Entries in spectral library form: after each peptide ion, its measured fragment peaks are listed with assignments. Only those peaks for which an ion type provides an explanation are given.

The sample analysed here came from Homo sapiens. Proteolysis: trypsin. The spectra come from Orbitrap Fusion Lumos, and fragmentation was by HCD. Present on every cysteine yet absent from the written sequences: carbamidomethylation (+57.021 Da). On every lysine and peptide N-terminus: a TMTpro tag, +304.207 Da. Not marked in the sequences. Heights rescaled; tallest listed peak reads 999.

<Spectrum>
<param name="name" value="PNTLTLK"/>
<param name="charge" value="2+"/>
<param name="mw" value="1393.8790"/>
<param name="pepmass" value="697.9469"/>
<peak_mz>305.214 451.321 516.311 564.405 589.362 617.359 665.453 688.943 689.436 702.448 712.433 730.443 778.537 813.480 831.491 879.585 916.581 926.565 944.576 993.629</peak_mz>
<RelativeIntensity>617 999 246 356 101 398 740 247 372 137 88 714 302 160 572 211 72 276 403 97</RelativeIntensity>
<annotation>"whole tag" "y1" "b2" "y2" "a3" "b3" "y3" "precursor-H2O++" "precursor-NH3++" "a4" "b4-H2O" "b4" "y4" "b5-H2O" "b5" "y5" "a6" "b6-H2O" "b6" "y6"</annotation>
</Spectrum>
Confidence: near certain, 99%

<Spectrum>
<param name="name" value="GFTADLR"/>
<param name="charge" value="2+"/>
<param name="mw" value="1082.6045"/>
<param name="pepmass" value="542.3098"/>
<peak_mz>158.093 175.119 271.177 288.203 305.215 362.236 386.204 481.310 509.305 592.342 610.353 681.390 796.417</peak_mz>
<RelativeIntensity>25 132 49 999 16 22 14 11 35 12 40 38 432</RelativeIntensity>
<annotation>"y1-NH3" "y1" "y2-NH3" "y2" "whole tag" "b1" "y3-NH3" "a2" "b2" "b3-H2O" "b3" "b4" "b5"</annotation>
</Spectrum>
Confidence: near certain, 99%